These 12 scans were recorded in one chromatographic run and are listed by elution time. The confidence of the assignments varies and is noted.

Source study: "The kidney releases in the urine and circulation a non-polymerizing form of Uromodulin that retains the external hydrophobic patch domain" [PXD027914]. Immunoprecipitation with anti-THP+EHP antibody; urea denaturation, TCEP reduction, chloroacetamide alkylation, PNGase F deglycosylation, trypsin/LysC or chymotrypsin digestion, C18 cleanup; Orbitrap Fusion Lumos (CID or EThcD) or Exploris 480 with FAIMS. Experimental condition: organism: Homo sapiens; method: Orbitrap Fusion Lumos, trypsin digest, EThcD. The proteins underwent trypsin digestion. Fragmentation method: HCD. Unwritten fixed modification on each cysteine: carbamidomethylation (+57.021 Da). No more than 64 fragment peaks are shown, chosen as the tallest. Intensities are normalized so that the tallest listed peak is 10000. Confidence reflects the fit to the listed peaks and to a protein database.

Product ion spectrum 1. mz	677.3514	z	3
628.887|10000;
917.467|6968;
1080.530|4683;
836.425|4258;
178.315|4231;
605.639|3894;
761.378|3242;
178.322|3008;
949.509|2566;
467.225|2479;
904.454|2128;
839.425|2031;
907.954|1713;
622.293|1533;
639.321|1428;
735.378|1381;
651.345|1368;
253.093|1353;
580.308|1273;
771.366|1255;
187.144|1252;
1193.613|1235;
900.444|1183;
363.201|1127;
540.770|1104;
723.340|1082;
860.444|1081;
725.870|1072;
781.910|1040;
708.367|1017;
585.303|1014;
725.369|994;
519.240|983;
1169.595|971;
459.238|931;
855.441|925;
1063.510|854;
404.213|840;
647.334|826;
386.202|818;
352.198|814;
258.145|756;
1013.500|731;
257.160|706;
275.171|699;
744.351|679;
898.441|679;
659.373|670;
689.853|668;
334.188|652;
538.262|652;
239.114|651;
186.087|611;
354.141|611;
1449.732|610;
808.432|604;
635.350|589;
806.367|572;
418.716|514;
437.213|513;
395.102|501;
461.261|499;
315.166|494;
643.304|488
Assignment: ITHDIAGQLYGVNKDEQK picked at isotope +1 - confident
Assignments:
186.087	internal GQ
187.144	a2
239.114	internal TH
253.093	internal HD
257.160	y2-H2O
258.145	y2-NH3
275.171	y2
315.166	y5-H2O++
334.188	b3-H2O
352.198	b3
354.141	internal THD
386.202	y3-H2O
404.213	y3
418.716	b8++
437.213	internal HDIA
459.238	y8++
467.225	b4
519.240	y4
540.770	y9++
580.308	b5
585.303	b11++
605.639	y16+++
639.321	y17+++
647.334	y5
651.345	b6
689.853	y12++
708.367	b7
725.369	y13++
725.870	y13++ isotope
744.351	y6-NH3
761.378	y6
781.910	y14++
808.432	a8
836.425	b8
839.425	y15++
860.444	y7
900.444	y8-NH3
907.954	y16++
917.467	y8
949.509	b9
1063.510	y9-NH3
1080.530	y9
1169.595	b11
1193.613	y10
1449.732	y13

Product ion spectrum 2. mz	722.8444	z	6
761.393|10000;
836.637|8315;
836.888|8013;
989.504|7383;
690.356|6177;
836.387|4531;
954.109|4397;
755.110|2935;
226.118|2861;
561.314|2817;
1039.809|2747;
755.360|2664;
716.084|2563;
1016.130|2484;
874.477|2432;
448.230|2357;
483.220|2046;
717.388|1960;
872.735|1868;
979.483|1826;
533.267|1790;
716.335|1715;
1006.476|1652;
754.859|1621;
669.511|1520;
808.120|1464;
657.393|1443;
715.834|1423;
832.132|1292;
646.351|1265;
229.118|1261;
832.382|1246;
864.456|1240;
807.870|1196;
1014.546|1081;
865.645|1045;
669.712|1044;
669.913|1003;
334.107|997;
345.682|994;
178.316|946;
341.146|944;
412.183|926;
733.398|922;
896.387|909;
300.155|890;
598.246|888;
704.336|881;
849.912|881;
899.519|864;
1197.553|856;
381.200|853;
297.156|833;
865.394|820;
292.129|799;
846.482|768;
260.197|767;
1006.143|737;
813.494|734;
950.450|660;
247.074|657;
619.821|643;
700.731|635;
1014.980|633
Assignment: RYQLEAIDPQAGEPFNAEHHQAMAMQESHDLEPNSVIK picked at isotope +1 - probable
Assignments:
226.118	internal PQ
229.118	internal ID
260.197	y2
292.129	internal YQ
297.156	internal PQA
300.155	internal AID
341.146	internal DPQ
345.682	b5++
381.200	b6++
412.183	internal DPQA
448.230	b3
483.220	internal PQAGE
561.314	b4
619.821	y11++
657.393	y6
690.356	b5
733.398	a6
761.393	b6
846.482	a7
849.912	b15-NH3++
872.735	y23+++
874.477	b7
899.519	y8
950.450	y17++
954.109	y25+++
989.504	b8
1006.476	b18-H2O++
1014.546	y9
1016.130	y27+++
1039.809	y28+++

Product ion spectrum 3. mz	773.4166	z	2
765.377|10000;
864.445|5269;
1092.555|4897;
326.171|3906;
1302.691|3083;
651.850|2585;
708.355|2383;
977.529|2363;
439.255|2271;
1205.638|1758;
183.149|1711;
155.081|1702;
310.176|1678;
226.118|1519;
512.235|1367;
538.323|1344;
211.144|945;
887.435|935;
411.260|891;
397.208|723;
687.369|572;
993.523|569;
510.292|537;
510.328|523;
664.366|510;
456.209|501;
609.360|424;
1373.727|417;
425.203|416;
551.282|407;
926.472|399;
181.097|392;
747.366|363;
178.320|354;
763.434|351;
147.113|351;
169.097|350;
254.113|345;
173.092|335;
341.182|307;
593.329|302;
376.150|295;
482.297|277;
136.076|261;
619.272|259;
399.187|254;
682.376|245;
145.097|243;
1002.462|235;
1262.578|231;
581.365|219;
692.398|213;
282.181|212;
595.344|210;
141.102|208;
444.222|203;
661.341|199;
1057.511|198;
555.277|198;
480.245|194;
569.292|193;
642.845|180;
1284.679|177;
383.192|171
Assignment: ATAPLDLVGPVSDYK - probable
Assignments:
136.076	immonium Y
141.102	internal AP-CO
145.097	a2
147.113	y1
155.081	b2-H2O
169.097	internal AP
173.092	b2
183.149	internal PL-CO
211.144	internal PL
226.118	b3-H2O
282.181	internal APL
310.176	y2
326.171	internal PLD
341.182	b4
383.192	y7++
397.208	internal APLD
399.187	internal PVSD
425.203	y3
439.255	internal PLDL
512.235	y4
538.323	internal PLDLV
551.282	b6-H2O
569.292	b6
595.344	internal PLDLVG
642.845	y12-H2O++
651.850	y12++
664.366	b7-H2O
682.376	b7
687.369	y13++
708.355	y6
747.366	y7-H2O
763.434	b8-H2O
765.377	y7
864.445	y8
977.529	y9
1092.555	y10
1205.638	y11
1284.679	y12-H2O
1302.691	y12
1373.727	y13

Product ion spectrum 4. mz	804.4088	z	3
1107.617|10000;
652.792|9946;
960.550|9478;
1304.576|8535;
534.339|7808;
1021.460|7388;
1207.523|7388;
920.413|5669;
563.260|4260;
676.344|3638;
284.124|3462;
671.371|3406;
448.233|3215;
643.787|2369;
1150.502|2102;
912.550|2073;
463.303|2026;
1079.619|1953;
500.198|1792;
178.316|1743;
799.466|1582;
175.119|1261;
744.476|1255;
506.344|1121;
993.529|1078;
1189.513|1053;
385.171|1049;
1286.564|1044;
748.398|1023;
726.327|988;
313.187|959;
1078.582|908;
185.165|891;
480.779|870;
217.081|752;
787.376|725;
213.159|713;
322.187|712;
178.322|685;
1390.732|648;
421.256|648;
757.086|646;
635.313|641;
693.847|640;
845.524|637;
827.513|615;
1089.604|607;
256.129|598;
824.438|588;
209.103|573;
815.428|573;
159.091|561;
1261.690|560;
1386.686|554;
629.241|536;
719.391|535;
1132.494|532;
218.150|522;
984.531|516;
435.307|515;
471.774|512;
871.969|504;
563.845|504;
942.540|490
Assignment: LVIHAPLTDFPGETDEIDCLR - probable
Assignments:
175.119	y1
185.165	a2
209.103	internal HA
213.159	b2
217.081	internal TD
284.124	internal PGE
322.187	internal IHA
385.171	internal PGET
421.256	internal VIHA
435.307	a4
448.233	y3
463.303	b4
471.774	b9-H2O++
480.779	b9++
500.198	internal PGETD
506.344	a5
534.339	b5
563.260	y4
629.241	internal PGETDE
643.787	y11-H2O++
652.792	y11++
676.344	y5
726.327	y12++
744.476	b7
787.376	y6-H2O
827.513	b8-H2O
845.524	b8
920.413	y7
942.540	b9-H2O
960.550	b9
1021.460	y8
1079.619	a10
1089.604	b10-H2O
1107.617	b10
1132.494	y9-H2O
1150.502	y9
1189.513	y10-H2O
1207.523	y10
1261.690	b12
1286.564	y11-H2O
1304.576	y11
1390.732	b13

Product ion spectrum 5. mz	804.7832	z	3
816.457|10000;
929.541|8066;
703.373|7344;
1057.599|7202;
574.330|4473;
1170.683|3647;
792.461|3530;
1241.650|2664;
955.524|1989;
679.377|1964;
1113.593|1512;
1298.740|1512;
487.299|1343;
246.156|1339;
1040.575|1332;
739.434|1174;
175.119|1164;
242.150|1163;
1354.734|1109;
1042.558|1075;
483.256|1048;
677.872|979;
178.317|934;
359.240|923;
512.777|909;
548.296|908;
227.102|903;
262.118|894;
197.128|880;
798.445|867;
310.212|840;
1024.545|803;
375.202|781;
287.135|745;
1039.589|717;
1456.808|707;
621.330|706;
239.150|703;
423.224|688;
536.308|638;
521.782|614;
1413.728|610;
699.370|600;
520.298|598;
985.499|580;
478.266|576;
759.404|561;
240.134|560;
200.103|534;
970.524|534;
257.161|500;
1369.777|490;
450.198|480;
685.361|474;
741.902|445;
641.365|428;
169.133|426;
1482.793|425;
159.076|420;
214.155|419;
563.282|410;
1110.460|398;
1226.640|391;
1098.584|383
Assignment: KQPEPVLYSAQLQLLESQLAR picked at isotope +1 - confident
Assignments:
159.076	internal SA
169.133	internal PV-CO
175.119	y1
197.128	internal PV
200.103	internal AQ
214.155	internal QL-CO
227.102	internal PE
239.150	b2-H2O
240.134	b2-NH3
242.150	internal QL
246.156	y2
257.161	b2
287.135	internal SAQ
310.212	internal PVL
359.240	y3
423.224	internal PEPV
450.198	internal YSAQ
478.266	b8++
483.256	b4
487.299	y4
512.777	b9-H2O++
520.298	y9-H2O++
521.782	b9++
536.308	internal PEPVL
548.296	b10-H2O++
563.282	b5-NH3
574.330	y5
621.330	b11++
641.365	y11-NH3++
677.872	b12++
679.377	b6
685.361	y6-H2O
699.370	internal PEPVLY
703.373	y6
741.902	b13++
792.461	b7
798.445	b14++
816.457	y7
929.541	y8
955.524	b8
1024.545	b9-H2O
1039.589	y9-H2O
1040.575	y9-NH3
1042.558	b9
1057.599	y9
1113.593	b10
1170.683	y10
1241.650	b11
1298.740	y11
1354.734	b12
1369.777	y12
1456.808	y13
1482.793	b13

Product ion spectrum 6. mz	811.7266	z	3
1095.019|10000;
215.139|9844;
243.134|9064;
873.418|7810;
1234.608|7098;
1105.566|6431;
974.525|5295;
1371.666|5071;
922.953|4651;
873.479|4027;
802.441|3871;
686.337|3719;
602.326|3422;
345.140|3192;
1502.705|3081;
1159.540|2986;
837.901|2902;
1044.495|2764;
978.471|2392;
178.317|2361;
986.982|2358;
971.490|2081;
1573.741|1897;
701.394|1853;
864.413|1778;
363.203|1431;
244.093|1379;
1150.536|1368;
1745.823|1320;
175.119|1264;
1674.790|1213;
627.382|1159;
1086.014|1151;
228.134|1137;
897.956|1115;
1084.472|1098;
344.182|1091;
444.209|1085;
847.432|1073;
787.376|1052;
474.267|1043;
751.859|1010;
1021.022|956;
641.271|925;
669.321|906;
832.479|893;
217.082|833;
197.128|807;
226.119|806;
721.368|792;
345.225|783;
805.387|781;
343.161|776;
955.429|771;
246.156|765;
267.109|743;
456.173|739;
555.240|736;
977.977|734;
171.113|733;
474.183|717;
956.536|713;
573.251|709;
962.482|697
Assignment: IETDQVATAMHEMTATVQEVAR picked at isotope +2 - confident
Assignments:
171.113	internal VA
175.119	y1
215.139	a2
217.082	internal TD
228.134	internal QV
243.134	b2
244.093	internal DQ
246.156	y2
267.109	internal HE
343.161	internal DQV
344.182	b3
345.140	internal TDQ
345.225	y3
444.209	internal TDQV
474.183	internal ETDQ
474.267	y4
602.326	y5
686.337	b6
701.394	y6
751.859	y13++
787.376	y14++
802.441	y7
805.387	prec-NH3+++
837.901	y15++
864.413	y16-H2O++
873.418	y16++
873.479	y8
922.953	y17++
974.525	y9
977.977	y18-H2O++
978.471	y18-NH3++
986.982	y18++
1044.495	y19++
1086.014	y20-H2O++
1095.019	y20++
1105.566	y10
1150.536	y21-H2O++
1159.540	y21++
1234.608	y11
1371.666	y12
1502.705	y13
1573.741	y14
1674.790	y15
1745.823	y16

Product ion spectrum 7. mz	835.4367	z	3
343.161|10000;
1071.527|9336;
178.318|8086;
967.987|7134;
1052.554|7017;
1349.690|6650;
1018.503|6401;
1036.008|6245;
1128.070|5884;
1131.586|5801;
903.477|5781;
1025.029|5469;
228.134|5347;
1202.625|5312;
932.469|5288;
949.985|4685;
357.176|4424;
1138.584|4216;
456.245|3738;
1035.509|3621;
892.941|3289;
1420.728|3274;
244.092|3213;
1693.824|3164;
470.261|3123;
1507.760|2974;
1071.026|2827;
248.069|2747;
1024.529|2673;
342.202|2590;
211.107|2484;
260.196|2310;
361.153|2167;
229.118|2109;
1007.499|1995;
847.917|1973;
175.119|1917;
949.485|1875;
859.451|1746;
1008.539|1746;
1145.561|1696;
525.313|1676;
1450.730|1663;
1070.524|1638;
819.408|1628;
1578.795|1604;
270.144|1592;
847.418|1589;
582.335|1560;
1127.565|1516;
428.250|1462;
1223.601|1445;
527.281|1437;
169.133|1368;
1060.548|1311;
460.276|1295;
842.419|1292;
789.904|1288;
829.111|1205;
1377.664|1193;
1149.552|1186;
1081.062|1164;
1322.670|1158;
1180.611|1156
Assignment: VQDLLAGIDASAFAIDGEEKAEIK picked at isotope +1 - confident
Assignments:
211.107	b2-NH3
228.134	b2
229.118	internal DL
244.092	internal QD
260.196	y2
342.202	internal DLL
343.161	b3
357.176	internal QDL
428.250	a4
456.245	b4
460.276	y4
470.261	internal QDLL
789.904	y15++
847.418	y16++
847.917	y16++ isotope
903.477	y8
932.469	y18++
967.987	y19++
1018.503	y9
1024.529	y20++
1025.029	y20++ isotope
1081.062	y21++
1131.586	y10
1138.584	y22++
1202.625	y11
1349.690	y12
1420.728	y13
1507.760	y14
1578.795	y15
1693.824	y16

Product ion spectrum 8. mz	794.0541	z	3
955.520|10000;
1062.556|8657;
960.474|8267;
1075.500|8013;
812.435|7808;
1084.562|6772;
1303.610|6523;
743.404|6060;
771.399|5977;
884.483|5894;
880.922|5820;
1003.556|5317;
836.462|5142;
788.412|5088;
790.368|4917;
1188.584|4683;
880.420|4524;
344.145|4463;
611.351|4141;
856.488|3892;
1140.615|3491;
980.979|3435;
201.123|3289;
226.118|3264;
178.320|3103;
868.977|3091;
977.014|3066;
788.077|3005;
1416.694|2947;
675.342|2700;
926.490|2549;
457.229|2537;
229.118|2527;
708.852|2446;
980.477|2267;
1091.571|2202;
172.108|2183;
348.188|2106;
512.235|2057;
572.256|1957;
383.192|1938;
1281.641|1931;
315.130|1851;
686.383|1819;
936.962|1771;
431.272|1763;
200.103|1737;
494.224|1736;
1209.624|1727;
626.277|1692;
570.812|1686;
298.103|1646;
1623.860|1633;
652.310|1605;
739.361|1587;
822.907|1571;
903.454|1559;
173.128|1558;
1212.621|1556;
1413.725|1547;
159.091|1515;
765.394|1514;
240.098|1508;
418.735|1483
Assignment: SMQDLPSWPQFPEPQPPLER picked at isotope +1 - possible
Assignments:
159.091	immonium W
418.735	y7++
611.351	y5
836.462	y7
1062.556	y9
1209.624	y10

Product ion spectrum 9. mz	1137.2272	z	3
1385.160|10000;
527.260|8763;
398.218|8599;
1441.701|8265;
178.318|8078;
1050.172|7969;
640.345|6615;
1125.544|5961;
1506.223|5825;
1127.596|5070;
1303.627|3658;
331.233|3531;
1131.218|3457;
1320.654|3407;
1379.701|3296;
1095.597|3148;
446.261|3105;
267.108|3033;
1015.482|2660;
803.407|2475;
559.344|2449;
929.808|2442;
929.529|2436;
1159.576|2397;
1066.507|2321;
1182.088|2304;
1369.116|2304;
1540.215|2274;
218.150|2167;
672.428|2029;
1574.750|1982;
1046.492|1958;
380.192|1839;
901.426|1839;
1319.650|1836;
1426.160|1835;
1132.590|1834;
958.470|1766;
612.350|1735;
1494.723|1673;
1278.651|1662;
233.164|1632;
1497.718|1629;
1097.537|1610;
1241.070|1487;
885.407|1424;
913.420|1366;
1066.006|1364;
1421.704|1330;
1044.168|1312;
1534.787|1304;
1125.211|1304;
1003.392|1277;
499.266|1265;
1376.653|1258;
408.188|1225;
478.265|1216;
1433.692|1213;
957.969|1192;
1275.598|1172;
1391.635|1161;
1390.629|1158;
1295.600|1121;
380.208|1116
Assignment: FLHEIYNEIGGRNEELDTFSDQEILDLAK picked at isotope +1 - confident
Assignments:
218.150	y2
233.164	a2
267.108	internal HE
331.233	y3
380.192	internal LHE
380.208	b3-H2O
398.218	b3
446.261	y4
499.266	a4
527.260	b4
559.344	y5
612.350	a5
640.345	b5
672.428	y6
803.407	b6
901.426	b15++
929.529	y8
957.969	b16++
958.470	b16++ isotope
1015.482	b17++
1046.492	b8
1050.172	y27+++
1066.006	b18++
1066.507	b18++ isotope
1125.544	y20++
1131.218	prec-NH3+++
1159.576	b9
1182.088	y21++
1278.651	y11
1295.600	b22-H2O++
1303.627	y23++
1369.116	b23++
1376.653	y24-NH3++
1379.701	y12
1385.160	y24++
1441.701	y25++
1494.723	y13
1497.718	y26-NH3++
1506.223	y26++
1574.750	y27++

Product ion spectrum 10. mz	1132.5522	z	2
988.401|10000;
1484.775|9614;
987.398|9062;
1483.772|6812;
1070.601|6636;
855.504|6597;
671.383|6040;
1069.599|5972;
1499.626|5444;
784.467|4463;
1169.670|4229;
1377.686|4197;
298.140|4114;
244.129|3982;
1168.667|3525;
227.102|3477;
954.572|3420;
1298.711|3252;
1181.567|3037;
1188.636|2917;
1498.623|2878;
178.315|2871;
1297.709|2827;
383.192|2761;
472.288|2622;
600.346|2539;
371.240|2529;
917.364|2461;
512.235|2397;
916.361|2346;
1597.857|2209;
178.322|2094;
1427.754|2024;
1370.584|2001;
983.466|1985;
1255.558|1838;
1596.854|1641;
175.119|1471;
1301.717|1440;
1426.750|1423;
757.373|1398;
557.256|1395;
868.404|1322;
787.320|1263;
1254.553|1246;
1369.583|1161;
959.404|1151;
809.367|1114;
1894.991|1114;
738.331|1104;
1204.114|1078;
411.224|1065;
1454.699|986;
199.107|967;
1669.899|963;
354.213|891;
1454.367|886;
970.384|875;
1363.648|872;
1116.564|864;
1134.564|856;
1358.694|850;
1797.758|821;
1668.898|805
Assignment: DIDNVETVPVPTPEPLDTSPQ picked at isotope +1 - probable
Assignments:
227.102	y2-NH3
244.129	y2
557.256	b5
757.373	y7
868.404	b8-H2O
983.466	b9
1181.567	y11
1377.686	b13

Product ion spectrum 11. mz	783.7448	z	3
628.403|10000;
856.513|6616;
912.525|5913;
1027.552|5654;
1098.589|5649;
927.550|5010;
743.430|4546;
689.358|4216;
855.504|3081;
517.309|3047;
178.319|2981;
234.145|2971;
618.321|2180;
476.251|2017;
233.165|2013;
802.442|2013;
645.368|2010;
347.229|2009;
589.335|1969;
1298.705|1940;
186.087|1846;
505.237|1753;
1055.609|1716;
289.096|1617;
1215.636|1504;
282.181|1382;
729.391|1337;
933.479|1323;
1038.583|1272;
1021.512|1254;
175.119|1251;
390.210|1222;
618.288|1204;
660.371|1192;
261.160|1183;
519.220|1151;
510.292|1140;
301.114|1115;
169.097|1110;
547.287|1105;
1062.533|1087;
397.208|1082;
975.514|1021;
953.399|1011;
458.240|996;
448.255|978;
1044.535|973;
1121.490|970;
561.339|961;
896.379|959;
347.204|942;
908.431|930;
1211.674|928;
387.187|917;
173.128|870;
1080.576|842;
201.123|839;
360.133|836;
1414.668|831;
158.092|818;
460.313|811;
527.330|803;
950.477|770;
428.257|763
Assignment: IFGSAIASLDSACQALDPALISK picked at isotope +1 - confident
Assignments:
169.097	internal PA
173.128	internal SL-CO
201.123	internal SL
233.165	a2
234.145	y2
261.160	b2
282.181	internal PAL
289.096	internal CQ
347.229	y3
360.133	internal ACQ
387.187	internal ASLD
397.208	internal ALDP
448.255	a5
458.240	b5-H2O
460.313	y4
476.251	b5
561.339	a6
589.335	b6
628.403	y6
660.371	b7
729.391	b8-H2O
743.430	y7
856.513	y8
927.550	y9
975.514	b10
1038.583	y10-NH3
1044.535	y21++
1055.609	y10
1215.636	y11

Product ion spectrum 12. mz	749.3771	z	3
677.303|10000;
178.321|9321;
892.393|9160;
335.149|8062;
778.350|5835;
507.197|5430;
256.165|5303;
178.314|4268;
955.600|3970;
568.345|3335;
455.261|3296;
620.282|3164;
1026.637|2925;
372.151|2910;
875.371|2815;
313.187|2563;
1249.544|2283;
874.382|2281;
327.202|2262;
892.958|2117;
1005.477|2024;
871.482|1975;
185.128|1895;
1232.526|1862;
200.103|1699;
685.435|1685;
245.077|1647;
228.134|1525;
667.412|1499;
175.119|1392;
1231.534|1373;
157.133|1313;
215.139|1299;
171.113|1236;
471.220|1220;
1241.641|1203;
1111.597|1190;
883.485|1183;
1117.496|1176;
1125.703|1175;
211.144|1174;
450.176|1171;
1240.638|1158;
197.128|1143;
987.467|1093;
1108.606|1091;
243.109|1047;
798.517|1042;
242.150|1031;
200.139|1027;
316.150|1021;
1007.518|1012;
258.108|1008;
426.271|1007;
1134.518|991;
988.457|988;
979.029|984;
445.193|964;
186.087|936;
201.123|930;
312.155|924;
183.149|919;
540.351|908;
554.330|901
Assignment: AALAQIVDTLDELNTGLGDCR picked at isotope +1 - confident
Assignments:
157.133	internal AL-CO
171.113	internal GL
175.119	y1
185.128	internal AL
197.128	internal TL-H2O
200.103	internal AQ
200.139	internal LN-CO
215.139	internal TL
228.134	internal LN
242.150	internal QI
245.077	internal DE
256.165	b3
313.187	internal LAQ
316.150	internal VDT
327.202	b4
335.149	y2
426.271	internal LAQI
445.193	internal DTLD
450.176	y3
455.261	b5
507.197	y4
540.351	a6
568.345	b6
620.282	y5
667.412	b7
677.303	y6
778.350	y7
874.382	y8-H2O
875.371	y8-NH3
883.485	b9
892.393	y8
987.467	y9-H2O
988.457	y9-NH3
1005.477	y9
1111.597	b11
1117.496	y10-NH3
1134.518	y10
1231.534	y11-H2O
1232.526	y11-NH3
1240.638	b12
1241.641	b12 isotope
1249.544	y11